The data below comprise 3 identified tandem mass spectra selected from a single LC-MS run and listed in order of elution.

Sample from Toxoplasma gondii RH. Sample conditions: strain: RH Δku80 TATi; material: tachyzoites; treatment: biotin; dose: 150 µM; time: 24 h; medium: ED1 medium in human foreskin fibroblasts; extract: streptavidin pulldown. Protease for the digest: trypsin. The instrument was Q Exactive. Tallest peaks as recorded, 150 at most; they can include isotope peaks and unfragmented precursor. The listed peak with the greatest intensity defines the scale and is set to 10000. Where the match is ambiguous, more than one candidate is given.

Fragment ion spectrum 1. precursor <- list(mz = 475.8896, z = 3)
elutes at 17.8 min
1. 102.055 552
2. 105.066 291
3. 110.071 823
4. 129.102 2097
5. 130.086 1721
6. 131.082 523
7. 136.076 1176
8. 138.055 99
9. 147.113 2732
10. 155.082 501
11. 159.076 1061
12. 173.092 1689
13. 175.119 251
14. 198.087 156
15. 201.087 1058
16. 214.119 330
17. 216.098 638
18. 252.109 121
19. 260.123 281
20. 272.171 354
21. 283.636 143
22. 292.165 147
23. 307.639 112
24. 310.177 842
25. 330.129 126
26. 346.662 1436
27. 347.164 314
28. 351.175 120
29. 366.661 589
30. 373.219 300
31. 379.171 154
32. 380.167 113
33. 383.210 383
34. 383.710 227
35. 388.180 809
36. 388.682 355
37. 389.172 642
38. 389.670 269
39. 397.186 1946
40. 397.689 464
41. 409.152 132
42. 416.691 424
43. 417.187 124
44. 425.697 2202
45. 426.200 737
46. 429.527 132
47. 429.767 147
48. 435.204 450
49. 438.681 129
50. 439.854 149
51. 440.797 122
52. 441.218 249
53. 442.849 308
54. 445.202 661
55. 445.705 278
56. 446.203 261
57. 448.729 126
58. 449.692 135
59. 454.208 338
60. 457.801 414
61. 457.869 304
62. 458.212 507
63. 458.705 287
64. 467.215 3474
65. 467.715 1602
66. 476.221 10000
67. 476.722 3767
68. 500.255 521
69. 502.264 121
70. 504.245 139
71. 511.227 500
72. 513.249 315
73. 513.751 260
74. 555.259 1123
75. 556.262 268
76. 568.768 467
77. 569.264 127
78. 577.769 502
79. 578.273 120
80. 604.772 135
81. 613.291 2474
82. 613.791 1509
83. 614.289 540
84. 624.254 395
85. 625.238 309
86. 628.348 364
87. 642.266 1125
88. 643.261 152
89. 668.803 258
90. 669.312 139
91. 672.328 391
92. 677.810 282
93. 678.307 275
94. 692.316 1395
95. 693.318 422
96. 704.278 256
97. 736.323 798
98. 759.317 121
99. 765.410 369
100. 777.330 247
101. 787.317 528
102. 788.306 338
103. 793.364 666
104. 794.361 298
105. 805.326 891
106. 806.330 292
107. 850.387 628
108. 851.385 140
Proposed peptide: AEAEEMHKNNPR
P(correct): 0.99
PTMs: none
Explained intensity: 19%
Bonds covered: 10 of 11
Protein: Putative transmembrane protein (BN1205_095330, B6K8J1)
What each peak is:
102.055  E immonium
110.071  H immonium
173.092  a(2)
175.119  y(1)
201.087  b(2)
272.171  y(2)
330.129  int. EAE
383.210  y(6)++
383.710  y(6)++ isotope
448.729  y(7)++
500.255  y(4)
504.245  y(8)-H2O++
513.249  y(8)++
513.751  y(8)++ isotope
568.768  y(9)-H2O++
577.769  y(9)++
578.273  y(9)++ isotope
604.772  y(10)-NH3++
613.291  y(10)++
613.791  y(10)++ isotope
614.289  y(10)++ 2nd isotope
628.348  y(5)
668.803  y(11)-H2O++
677.810  y(11)++
678.307  y(11)++ isotope
765.410  y(6)

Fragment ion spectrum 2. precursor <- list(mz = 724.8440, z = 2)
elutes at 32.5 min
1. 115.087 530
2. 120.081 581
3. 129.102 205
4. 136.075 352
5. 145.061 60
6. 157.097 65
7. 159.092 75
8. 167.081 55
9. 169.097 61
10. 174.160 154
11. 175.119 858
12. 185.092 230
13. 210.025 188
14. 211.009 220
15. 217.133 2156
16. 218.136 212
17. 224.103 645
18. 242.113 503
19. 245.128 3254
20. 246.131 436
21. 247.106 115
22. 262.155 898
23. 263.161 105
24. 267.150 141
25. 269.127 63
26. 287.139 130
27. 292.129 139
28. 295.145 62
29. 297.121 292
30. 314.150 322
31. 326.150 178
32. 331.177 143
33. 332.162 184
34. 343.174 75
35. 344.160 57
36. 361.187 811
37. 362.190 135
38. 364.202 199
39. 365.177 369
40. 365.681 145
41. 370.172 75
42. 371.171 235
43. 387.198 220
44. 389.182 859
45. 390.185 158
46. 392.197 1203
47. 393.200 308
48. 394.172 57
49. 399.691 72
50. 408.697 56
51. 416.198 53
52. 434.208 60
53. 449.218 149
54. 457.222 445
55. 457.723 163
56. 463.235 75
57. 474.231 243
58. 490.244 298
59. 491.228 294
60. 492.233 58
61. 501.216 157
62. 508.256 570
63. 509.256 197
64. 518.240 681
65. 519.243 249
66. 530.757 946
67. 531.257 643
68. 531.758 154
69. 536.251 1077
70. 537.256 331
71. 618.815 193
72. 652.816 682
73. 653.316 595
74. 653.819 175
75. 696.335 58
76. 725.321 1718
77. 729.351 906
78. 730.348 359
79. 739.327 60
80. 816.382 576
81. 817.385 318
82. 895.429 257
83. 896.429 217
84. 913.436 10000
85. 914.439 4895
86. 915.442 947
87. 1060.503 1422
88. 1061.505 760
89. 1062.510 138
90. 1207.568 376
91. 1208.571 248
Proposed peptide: GSPFFPSPSASPDR
P(correct): 0.99
PTMs: none
Explained intensity: 85%
Bonds covered: 10 of 13
What each peak is:
120.081  F immonium
145.061  b(2)
157.097  int. SP-CO
167.081  int. SP-H2O
175.119  y(1)
185.092  int. SP
217.133  int. PF-CO
218.136  int. PF-CO isotope
224.103  b(3)-H2O
242.113  b(3)
245.128  int. PF
246.131  int. PF isotope
267.150  int. FF-CO
295.145  int. FF
314.150  int. SPF-H2O
332.162  int. SPF
361.187  a(4)
362.190  a(4) isotope
365.177  y(7)++
365.681  y(7)++ isotope
370.172  y(3)-NH3
371.171  b(4)-H2O
387.198  y(3)
389.182  b(4)
390.185  b(4) isotope
392.197  int. PFF
393.200  int. PFF isotope
399.691  y(8)-H2O++
408.697  y(8)++
457.222  y(9)++
457.723  y(9)++ isotope
474.231  y(4)
508.256  a(5)
509.256  a(5) isotope
518.240  b(5)-H2O
519.243  b(5)-H2O isotope
530.757  y(10)++
531.257  y(10)++ isotope
531.758  y(10)++ 2nd isotope
536.251  b(5)
537.256  b(5) isotope
652.816  y(12)++
653.316  y(12)++ isotope
653.819  y(12)++ 2nd isotope
696.335  y(13)++
729.351  y(7)
730.348  y(7) isotope
816.382  y(8)
817.385  y(8) isotope
895.429  y(9)-H2O
896.429  y(9)-H2O isotope
913.436  y(9)
914.439  y(9) isotope
915.442  y(9) 2nd isotope
1060.503  y(10)
1061.505  y(10) isotope
1062.510  y(10) 2nd isotope
1207.568  y(11)
1208.571  y(11) isotope

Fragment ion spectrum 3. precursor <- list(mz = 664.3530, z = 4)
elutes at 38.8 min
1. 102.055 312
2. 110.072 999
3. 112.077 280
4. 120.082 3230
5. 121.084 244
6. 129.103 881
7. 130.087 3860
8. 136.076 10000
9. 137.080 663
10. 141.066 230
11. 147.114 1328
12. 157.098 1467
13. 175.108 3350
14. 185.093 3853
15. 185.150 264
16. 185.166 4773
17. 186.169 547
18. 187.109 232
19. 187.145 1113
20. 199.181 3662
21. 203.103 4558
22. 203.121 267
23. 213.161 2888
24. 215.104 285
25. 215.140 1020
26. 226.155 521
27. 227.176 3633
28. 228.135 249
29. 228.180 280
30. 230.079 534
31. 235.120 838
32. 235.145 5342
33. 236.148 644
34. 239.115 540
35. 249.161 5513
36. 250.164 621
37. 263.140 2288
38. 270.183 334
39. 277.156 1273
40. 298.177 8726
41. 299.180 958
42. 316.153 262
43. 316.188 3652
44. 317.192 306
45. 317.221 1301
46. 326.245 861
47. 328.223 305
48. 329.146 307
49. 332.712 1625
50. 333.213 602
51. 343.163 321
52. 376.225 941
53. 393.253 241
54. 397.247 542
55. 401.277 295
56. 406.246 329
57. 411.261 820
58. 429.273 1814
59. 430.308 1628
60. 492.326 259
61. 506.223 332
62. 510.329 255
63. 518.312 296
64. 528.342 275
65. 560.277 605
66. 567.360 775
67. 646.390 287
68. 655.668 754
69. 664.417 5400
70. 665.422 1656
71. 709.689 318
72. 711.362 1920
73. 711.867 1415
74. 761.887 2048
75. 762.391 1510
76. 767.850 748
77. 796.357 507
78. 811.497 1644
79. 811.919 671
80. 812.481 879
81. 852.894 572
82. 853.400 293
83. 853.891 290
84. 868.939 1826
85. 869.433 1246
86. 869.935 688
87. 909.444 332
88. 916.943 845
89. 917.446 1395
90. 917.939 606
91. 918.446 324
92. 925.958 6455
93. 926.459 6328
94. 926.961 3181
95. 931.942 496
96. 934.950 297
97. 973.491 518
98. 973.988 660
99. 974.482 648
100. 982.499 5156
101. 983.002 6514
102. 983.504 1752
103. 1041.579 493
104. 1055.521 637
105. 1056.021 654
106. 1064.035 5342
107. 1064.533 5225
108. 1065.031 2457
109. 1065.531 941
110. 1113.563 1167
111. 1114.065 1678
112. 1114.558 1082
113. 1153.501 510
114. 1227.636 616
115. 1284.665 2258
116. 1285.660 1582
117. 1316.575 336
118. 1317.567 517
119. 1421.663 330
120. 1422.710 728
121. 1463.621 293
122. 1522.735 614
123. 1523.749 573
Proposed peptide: TTILVYLNDVTHGGETEFPHLGLK
P(correct): 0.99
PTMs: none
Explained intensity: 88%
Bonds covered: 18 of 23
Protein: 2OG-Fe(II) oxygenase family protein (BN1205_084230, V4ZFB1)
What each peak is:
102.055  E immonium
110.072  H immonium
120.082  F immonium
121.084  F immonium isotope
129.103  y(1)-H2O
130.087  y(1)-NH3
136.076  Y immonium
137.080  Y immonium isotope
147.114  y(1)
175.108  a(2)
185.093  b(2)-H2O
185.166  int. LV-CO
186.169  int. LV-CO isotope
187.109  int. DV-CO
187.145  int. TI-CO
199.181  int. IL-CO
203.103  b(2)
213.161  int. LV
215.104  int. DV
215.140  int. TI
227.176  int. IL
228.135  int. LN
228.180  int. IL isotope
230.079  int. ND
235.120  int. PH
235.145  int. VY-CO
236.148  int. VY-CO isotope
239.115  int. TH
249.161  int. YL-CO
250.164  int. YL-CO isotope
263.140  int. VY
277.156  int. YL
298.177  b(3)-H2O
299.180  b(3)-H2O isotope
316.153  int. DVT
316.188  b(3)
317.192  b(3) isotope
317.221  y(3)
326.245  int. ILV
328.223  int. TIL
329.146  int. NDV
332.712  y(6)++
333.213  y(6)++ isotope
343.163  int. LND
376.225  int. LVY
401.277  a(4)
406.246  y(7)++
411.261  b(4)-H2O
429.273  b(4)
430.308  y(4)
506.223  int. YLND
510.329  b(5)-H2O
518.312  int. PHLGL
528.342  b(5)
567.360  y(5)
709.689  y(19)+++
711.362  y(13)++
711.867  y(13)++ isotope
761.887  y(14)++
762.391  y(14)++ isotope
811.497  y(7)
868.939  y(16)++
869.433  y(16)++ isotope
869.935  y(16)++ 2nd isotope
916.943  y(17)-H2O++
917.446  y(17)-NH3++
925.958  y(17)++
926.459  y(17)++ isotope
926.961  y(17)++ 2nd isotope
973.491  y(18)-H2O++
973.988  y(18)-H2O++ isotope
974.482  y(18)-H2O++ 2nd isotope
982.499  y(18)++
983.002  y(18)++ isotope
983.504  y(18)++ 2nd isotope
1041.579  y(9)
1055.521  y(19)-NH3++
1056.021  y(19)-NH3++ isotope
1064.035  y(19)++
1064.533  y(19)++ isotope
1065.031  y(19)++ 2nd isotope
1065.531  y(19)++ 3rd isotope
1113.563  y(20)++
1114.065  y(20)++ isotope
1114.558  y(20)++ 2nd isotope
1227.636  y(11)
1284.665  y(12)
1285.660  y(12) isotope